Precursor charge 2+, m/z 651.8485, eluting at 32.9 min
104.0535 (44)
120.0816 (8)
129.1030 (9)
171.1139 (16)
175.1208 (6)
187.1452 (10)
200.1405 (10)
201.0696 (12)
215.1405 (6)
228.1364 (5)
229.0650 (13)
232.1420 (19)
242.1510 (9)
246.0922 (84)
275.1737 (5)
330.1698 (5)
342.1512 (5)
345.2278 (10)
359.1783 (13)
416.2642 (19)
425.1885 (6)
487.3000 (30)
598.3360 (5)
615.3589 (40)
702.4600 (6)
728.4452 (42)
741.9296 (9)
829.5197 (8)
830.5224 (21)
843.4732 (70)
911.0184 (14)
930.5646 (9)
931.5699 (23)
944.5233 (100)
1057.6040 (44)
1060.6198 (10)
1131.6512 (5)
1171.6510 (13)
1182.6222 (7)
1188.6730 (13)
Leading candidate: MNLTDLQAAIGR
Assignment confidence: 99%
Modifications: none
Mass error: +4.8 ppm
Intensity explained: 76%
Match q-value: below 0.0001
Observed mass: 1301.682 Da
What each peak is: 175.1208 is y1, 232.1420 is y2, 345.2278 is y3, 416.2642 is y4, 487.3000 is y5, 615.3589 is y6, 728.4452 is y7, 843.4732 is y8, 944.5233 is y9, 1057.6040 is y10, 1171.6510 is y11, 246.0922 is b2, 359.1783 is b3, 598.3360 is y6-17, 229.0650 is b2-17, 342.1512 is b3-17, 187.1452 is int. LT-28, 200.1405 is int. NL-28, 215.1405 is int. LT, 228.1364 is int. NL, 330.1698 is int. LTD, 104.0535 is immonium M
Probable second peptide in the scan: IGAETGASILLGAK/2 at m/z 650.88, with 171.1139 is b2, 242.1510 is b3, 275.1737 is y3, 829.5197 is y9, 930.5646 is y10

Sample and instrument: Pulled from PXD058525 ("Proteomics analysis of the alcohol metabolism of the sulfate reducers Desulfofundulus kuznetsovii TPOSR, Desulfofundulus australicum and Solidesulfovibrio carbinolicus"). The sample: material: cells; genotype: wild type; treatment: electron donor: ethanol; dose: 20 mM; medium: sulfate basal medium with cobalt and vitamin B12; time: mid-exponential phase. Protease for the digest: trypsin. Fragment spectra were generated by HCD and measured on Orbitrap Exploris 480.